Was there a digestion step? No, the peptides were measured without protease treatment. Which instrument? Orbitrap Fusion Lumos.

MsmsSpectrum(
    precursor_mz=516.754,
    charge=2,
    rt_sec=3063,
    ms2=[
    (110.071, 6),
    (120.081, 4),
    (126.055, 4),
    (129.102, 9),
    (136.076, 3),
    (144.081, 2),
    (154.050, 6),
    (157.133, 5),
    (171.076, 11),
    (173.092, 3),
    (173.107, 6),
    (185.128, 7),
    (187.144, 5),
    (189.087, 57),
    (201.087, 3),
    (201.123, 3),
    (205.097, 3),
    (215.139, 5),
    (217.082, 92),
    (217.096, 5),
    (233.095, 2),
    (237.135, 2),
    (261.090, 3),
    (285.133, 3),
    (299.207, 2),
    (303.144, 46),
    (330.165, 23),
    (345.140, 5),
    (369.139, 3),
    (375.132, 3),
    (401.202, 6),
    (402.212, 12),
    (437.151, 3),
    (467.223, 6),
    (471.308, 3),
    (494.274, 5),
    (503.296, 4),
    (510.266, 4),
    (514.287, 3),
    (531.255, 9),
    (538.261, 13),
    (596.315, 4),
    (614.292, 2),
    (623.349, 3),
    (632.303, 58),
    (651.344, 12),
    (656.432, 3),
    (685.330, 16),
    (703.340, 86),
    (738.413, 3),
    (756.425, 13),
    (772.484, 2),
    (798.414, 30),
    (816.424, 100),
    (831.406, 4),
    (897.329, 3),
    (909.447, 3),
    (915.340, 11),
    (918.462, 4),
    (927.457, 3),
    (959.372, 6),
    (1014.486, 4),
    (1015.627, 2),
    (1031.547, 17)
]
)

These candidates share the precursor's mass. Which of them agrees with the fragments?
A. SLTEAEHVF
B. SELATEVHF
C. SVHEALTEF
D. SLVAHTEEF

B fits best.

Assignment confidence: 0.99
Assignments: 816.42 is y7 | 217.08 is b2 | 703.34 is y6 | 632.30 is y5 | 189.09 is a2 | 303.14 is y2 | 798.41 is y7-H2O | 330.17 is b3 | 685.33 is y6-H2O | 402.21 is y3 | 531.26 is y4 | 185.13 is internal LA | 401.20 is b4 | 467.22 is internal TEVH | 110.07 is H immonium | 157.13 is internal LA-CO | 120.08 is F immonium | 285.13 is y2-H2O | 173.09 is internal AT | 927.46 is y8-H2O | 614.29 is y5-H2O | 237.14 is internal VH